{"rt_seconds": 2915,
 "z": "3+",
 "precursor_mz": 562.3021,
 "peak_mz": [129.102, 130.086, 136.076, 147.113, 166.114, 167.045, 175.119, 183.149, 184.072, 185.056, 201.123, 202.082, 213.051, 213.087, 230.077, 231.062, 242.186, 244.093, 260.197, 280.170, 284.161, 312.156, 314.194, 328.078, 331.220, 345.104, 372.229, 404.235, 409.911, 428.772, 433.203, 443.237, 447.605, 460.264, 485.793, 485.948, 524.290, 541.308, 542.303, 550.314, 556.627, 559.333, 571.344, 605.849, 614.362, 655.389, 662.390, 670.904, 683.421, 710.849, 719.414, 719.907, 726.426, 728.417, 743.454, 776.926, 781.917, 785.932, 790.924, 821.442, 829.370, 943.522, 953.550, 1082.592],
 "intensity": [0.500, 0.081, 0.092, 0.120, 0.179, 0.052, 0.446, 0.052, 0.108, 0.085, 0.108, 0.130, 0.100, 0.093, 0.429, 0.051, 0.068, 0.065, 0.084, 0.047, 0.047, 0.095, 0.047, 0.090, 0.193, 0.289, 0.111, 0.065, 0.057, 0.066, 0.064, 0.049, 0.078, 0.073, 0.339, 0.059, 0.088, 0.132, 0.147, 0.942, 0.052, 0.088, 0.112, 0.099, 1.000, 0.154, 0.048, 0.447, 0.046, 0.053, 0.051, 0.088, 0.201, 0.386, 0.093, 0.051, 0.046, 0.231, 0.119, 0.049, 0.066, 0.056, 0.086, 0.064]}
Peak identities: 614.362: y10++; 550.314: y9++; 670.904: y11++; 175.119: y1; 230.077: b2; 728.417: y12++; 485.793: y8++; 345.104: b3; 785.932: y13++; 726.426: y6-NH3; 331.220: y2; 166.114: y2++; 655.389: y5-NH3; 542.303: y4-NH3; 541.308: y9-H2O++; 202.082: a2; 372.229: y6++; 213.051: b2-NH3; 605.849: y10-NH3++; 743.454: y6; 328.078: b3-NH3; 719.907: y12-NH3++; 524.290: y13+++; 559.333: y4; 953.550: y8-NH3; 447.605: y11+++; 460.264: y3; 242.186: internal LK; 428.772: y7++; 829.370: b7; 244.093: internal EN; 1082.592: y9-NH3; 485.948: y12+++; 556.627: precursor-NH3+++; 776.926: y13-H2O++; 719.414: y12-H2O++; 231.062: internal DD; 443.237: y3-NH3; 662.390: y11-NH3++; 314.194: y2-NH3; 280.170: y4++
Sequences that fit:
1) NDDLKENIAIVERR (confidence 0.99)
Theoretical neutral mass: 1683.8904 Da | Precursor mass error: -3.5 ppm | Share of listed intensity explained: 77% | Bond coverage: 12 of 13 | Observed mass: 1683.884 Da | Order not fixed by the main ion series: A9-I10

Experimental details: The specimen is from Homo sapiens. Experimental condition: clinical group: histologically normal; time: fetal; material: heart; extract: basic reversed-phase peptide fractionation; method: basic reversed-phase fractionation, LTQ Orbitrap Elite; fraction: 12. Fragmentation: HCD.